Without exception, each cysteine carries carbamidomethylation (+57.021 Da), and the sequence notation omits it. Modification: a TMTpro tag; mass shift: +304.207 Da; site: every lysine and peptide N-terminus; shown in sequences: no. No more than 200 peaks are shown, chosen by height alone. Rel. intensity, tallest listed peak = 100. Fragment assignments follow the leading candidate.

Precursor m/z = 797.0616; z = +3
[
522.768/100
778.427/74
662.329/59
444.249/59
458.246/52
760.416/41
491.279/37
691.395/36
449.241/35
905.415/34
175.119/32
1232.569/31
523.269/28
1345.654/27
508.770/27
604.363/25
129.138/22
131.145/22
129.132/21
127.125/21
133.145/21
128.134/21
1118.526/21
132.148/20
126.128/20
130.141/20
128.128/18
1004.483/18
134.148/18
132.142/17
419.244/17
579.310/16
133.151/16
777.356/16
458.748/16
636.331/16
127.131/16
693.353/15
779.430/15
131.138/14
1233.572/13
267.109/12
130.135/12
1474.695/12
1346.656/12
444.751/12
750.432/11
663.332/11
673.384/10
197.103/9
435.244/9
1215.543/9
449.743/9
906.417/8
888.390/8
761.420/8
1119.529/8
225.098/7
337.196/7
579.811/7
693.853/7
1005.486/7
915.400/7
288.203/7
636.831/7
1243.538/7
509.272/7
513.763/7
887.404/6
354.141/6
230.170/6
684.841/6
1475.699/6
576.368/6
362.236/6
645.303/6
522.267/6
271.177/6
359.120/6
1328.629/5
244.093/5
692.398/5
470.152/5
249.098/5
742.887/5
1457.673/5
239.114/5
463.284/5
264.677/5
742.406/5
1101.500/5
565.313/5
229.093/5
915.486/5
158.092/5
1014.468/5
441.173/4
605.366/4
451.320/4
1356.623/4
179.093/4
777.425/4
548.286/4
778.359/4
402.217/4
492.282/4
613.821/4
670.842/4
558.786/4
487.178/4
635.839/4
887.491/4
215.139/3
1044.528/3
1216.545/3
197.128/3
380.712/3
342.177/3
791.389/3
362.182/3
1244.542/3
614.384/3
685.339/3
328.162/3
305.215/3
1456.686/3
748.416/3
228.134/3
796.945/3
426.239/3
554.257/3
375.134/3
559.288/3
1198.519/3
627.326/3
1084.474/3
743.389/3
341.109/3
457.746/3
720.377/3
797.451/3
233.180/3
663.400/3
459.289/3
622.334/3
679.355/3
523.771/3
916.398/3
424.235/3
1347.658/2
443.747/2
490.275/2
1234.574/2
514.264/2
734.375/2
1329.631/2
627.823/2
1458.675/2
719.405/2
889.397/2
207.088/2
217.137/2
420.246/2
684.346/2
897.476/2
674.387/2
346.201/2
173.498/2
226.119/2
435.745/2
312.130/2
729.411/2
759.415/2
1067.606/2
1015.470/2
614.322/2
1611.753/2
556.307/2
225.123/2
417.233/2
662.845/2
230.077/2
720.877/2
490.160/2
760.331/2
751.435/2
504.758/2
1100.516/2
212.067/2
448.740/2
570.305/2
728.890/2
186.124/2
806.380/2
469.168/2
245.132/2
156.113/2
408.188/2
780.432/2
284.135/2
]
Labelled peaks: 175.12 [y1], 288.20 [y2], 419.24 [y3], 548.29 [y4], 662.33 [y5], 777.36 [y6], 905.42 [y7], 1004.48 [y8], 1118.53 [y9], 1232.57 [y10], 1345.65 [y11], 1474.70 [y12], 1611.75 [y13], 806.38 [y13^2], 1014.47 [y17^2], 362.24 [b1], 491.28 [b2], 604.36 [b3], 691.40 [b4], 778.43 [b5], 915.49 [b6], 458.25 [b6^2], 1044.53 [b7], 522.77 [b7^2], 579.31 [b8^2], 636.33 [b9^2], 693.35 [b10^2], 742.89 [b11^2], 158.09 [y1-17], 271.18 [y2-17], 402.22 [y3-17], 645.30 [y5-17], 760.33 [y6-17], 887.40 [y7-18], 888.39 [y7-17], 1100.52 [y9-18], 1101.50 [y9-17], 1215.54 [y10-17], 1328.63 [y11-17], 1456.69 [y12-18], 1457.67 [y12-17], 673.38 [b4-18], 760.42 [b5-18], 897.48 [b6-18], 449.24 [b6-18^2], 513.76 [b7-18^2], 570.31 [b8-18^2], 627.33 [b9-18^2], 684.35 [b10-18^2], 684.84 [b10-17^2], 734.38 [b11-17^2], 463.28 [a2], 576.37 [a3], 663.40 [a4], 750.43 [a5], 887.49 [a6], 791.39 [prec-17^3], 197.10 [SH-28 internal], 207.09 [SH-18 internal], 217.14 [ML-28 internal], 225.10 [SH internal], 228.13 [LN internal], 229.09 [NN internal], 230.08 [DN internal], 239.11 [HE-28 internal], 244.09 [QD internal], 245.13 [ML internal], 249.10 [HE-18 internal], 267.11 [HE internal], 312.13 [SSH internal], 328.16 [NNV internal], 341.11 [DNE-18 internal], 342.18 [LNN internal], 354.14 [SHE internal], 359.12 [DNE internal], 375.13 [NEM internal], 441.17 [SSHE internal], 487.18 [QDNE internal], 490.16 [DNEM internal], 305.22 [intact tag], 126.13 [tag reporter], 127.13 [tag reporter], 127.13 [tag reporter], 128.13 [tag reporter], 128.13 [tag reporter], 129.13 [tag reporter], 129.14 [tag reporter], 130.14 [tag reporter], 130.14 [tag reporter], 131.14 [tag reporter], 131.15 [tag reporter], 132.14 [tag reporter], 132.15 [tag reporter], 133.15 [tag reporter], 133.15 [tag reporter], 134.15 [tag reporter], 420.25 [y3+i], 449.74 [b6-18^2+i], 458.75 [b6^2+i], 492.28 [b2+i], 514.26 [b7-18^2+i], 523.27 [b7^2+i], 523.77 [b7^2+2i], 579.81 [b8^2+i], 605.37 [b3+i], 627.82 [b9-18^2+i], 636.83 [b9^2+i], 663.33 [y5+i], 674.39 [b4-18+i], 685.34 [b10-17^2+i], 692.40 [b4+i], 693.85 [b10^2+i], 743.39 [b11^2+i], 751.44 [a5+i], 761.42 [b5-18+i], 778.36 [y6+i], 779.43 [b5+i], 780.43 [b5+2i], 889.40 [y7-17+i], 906.42 [y7+i], 1005.49 [y8+i], 1119.53 [y9+i], 1216.55 [y10-17+i], 1233.57 [y10+i], 1234.57 [y10+2i], 1329.63 [y11-17+i], 1346.66 [y11+i], 1347.66 [y11+2i], 1458.68 [y12-17+i], 1475.70 [y12+i]
Ranking:
- GEISSHELNNVQDNEMLR (0.99)
Formula: C92[13C]7H162N28[15N]2O36S | Mass error: -1.4 ppm | Intensity explained: 83% | Backbone bonds with an ion: 17 of 17 | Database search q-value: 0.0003 | Measured neutral mass: 2388.163 Da

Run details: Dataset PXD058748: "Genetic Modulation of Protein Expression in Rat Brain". The sample comes from Rattus norvegicus. Sample details: material: whole brain. Enzyme used for proteolysis: trypsin. Instrument used: Orbitrap Fusion. Fragmentation used: HCD.